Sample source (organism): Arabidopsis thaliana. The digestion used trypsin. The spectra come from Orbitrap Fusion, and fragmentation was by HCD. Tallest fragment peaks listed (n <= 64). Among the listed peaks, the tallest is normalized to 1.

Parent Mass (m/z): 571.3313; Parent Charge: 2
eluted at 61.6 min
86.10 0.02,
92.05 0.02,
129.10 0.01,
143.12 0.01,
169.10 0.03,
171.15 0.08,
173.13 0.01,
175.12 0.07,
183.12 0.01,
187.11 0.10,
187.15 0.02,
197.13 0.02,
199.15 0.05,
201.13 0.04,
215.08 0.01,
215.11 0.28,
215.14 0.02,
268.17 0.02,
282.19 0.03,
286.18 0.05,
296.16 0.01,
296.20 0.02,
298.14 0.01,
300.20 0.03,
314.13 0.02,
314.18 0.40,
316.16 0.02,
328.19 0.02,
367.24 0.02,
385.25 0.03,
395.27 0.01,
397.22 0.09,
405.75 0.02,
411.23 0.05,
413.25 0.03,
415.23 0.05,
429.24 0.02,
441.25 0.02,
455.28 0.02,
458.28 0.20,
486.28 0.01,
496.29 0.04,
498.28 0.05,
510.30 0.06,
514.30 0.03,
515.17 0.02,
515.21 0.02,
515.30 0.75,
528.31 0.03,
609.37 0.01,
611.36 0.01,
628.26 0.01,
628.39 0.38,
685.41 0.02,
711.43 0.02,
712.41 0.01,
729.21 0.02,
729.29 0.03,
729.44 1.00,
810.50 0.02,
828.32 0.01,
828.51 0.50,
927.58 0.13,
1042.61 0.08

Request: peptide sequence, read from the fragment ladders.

Given a precursor m/z of 571.3313 and a charge of 2+, the neutral mass equals 1140.648 Da.

The y ions, taken from the C-terminus, build up from water plus a proton (19.018):
y1 175.12: +156.10 = R
y(n) 458.28: +283.16 = a gap of unknown composition
y(n) 515.30: +57.02 = G
y(n) 628.39: +113.09 = L/I
y(n) 729.44: +101.05 = T
y(n) 828.51: +99.07 = V
y(n) 927.58: +99.07 = V
y(n) 1042.61: +115.03 = D
Mass difference, last y ion to MH+: 99.05 = V

b series | from N-terminus | start H+ (1.007):
b2 215.11: +214.10 = a gap, perhaps D + V
b3 314.18: +99.07 = V
b4 413.25: +99.07 = V
b5 514.30: +101.05 = T

These singly charged ions give only part of the sequence: VDVVTLG<gap 283.16>R. I and L are not distinguished.

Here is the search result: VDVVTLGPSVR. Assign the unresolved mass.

PSV accounts for the 283.16 gap (calc. 283.153).
The whole peptide comes to 1140.650 Da, against 1140.648 measured.

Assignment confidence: 0.99
Labelled peaks:
- 729.44: y7
- 515.30: y5
- 828.51: y8
- 314.18: b3
- 628.39: y6
- 215.11: b2
- 458.28: y4
- 927.58: y9
- 187.11: a2
- 171.15: int. VV-CO
- 1042.61: y10
- 175.12: y1
- 498.28: y5-NH3
- 415.23: int. DVVT
- 286.18: a3
- 199.15: int. VV
- 496.29: b5-H2O
- 201.13: int. VT
- 413.25: b4
- 385.25: a4
- 282.19: int. VVT-H2O
- 514.30: b5
- 300.20: int. VVT
- 441.25: y4-NH3
- 215.14: int. TL
- 187.15: int. TL-CO
- 455.28: y9-H2O++
- 405.75: y8-H2O++
- 268.17: int. LGP
- 711.43: y7-H2O
- 810.50: y8-H2O
- 86.10: immonium L/I
- 197.13: int. TL-H2O
- 712.41: y7-NH3
- 183.12: int. VT-H2O
- 173.13: int. VT-CO
- 609.37: b6-H2O
- 296.16: b3-H2O
- 611.36: y6-NH3